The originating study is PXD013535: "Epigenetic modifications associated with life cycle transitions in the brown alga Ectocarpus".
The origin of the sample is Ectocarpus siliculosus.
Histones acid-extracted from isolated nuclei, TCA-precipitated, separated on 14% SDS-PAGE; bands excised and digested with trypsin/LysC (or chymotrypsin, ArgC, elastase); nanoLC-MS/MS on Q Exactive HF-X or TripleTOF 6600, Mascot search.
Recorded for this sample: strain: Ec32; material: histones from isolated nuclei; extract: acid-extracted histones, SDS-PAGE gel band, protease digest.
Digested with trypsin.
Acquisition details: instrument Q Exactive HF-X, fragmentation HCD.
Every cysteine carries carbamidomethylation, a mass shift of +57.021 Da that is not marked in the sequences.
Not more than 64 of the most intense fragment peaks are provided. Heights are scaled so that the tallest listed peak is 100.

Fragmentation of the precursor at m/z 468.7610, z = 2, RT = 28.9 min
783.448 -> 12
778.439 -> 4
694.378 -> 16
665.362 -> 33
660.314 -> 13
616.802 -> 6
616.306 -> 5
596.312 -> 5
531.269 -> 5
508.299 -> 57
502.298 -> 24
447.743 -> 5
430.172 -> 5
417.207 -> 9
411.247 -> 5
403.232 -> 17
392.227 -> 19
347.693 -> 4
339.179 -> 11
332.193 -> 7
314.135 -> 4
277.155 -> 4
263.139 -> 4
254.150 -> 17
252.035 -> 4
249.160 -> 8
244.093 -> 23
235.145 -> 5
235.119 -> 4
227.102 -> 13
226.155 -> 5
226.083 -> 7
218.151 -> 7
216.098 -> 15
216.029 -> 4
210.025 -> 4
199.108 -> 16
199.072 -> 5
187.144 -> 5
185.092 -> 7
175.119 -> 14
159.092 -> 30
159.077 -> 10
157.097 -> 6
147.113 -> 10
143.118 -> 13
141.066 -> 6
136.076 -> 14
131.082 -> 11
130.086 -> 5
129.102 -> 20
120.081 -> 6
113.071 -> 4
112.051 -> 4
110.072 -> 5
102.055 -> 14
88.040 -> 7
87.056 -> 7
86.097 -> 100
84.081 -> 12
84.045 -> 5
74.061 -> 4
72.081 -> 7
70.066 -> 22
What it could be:
1. GTIYVANAK - 0.99
PTMs: none
Chemical formula: C42H69N11O13
Theoretical neutral mass: 935.5076 Da
Precursor error: -0.2 ppm
Organism: Ectocarpus siliculosus
Stretches of unproven order: G1-T2
Fragment annotation: {"imm L/I": 86.097, "y6": 665.362, "y5": 502.298, "y1-H2O": 129.102, "y4": 403.232, "b3-H2O": 254.150, "imm Y": 136.076, "imm K-NH3": 84.081, "a2": 131.082, "b2": 159.077, "y1": 147.113, "imm V": 72.081, "imm N": 87.056, "y3": 332.193, "y2": 218.151, "b2-H2O": 141.066, "y1-NH3": 130.086, "imm T": 74.061, "y7": 778.439}